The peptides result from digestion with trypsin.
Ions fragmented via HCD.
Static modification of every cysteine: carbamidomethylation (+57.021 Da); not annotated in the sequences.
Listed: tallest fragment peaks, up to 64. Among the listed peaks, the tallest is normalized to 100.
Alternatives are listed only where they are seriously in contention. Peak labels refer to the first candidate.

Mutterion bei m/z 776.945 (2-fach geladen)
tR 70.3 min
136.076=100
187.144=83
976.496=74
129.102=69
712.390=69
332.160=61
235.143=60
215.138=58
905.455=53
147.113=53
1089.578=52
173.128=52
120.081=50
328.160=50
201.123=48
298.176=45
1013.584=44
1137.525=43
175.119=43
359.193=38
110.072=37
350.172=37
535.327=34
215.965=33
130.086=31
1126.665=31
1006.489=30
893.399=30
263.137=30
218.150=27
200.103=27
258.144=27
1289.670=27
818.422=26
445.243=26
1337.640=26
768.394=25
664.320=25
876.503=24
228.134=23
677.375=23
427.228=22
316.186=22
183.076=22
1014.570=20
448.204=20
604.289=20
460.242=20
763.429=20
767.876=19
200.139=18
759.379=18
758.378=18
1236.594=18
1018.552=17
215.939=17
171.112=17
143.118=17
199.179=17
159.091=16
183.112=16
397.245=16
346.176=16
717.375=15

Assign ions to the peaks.
110.072: immonium H, 120.081: immonium F, 129.102: y1-18, 130.086: y1-17, 147.113: y1, 183.076: b2-17, 200.103: b2, 200.139: y2-18, 201.123: y2-17, 218.150: y2, 328.160: b3, 427.228: b4, 535.327: y5, 677.375: b6, 763.429: y7, 876.503: y8, 1013.584: y9, 1018.552: b9, 1126.665: y10

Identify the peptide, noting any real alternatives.
AQQVIHIIDFGLAK (confidence 0.99)

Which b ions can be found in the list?
b2, b3, b4, b6 and b9.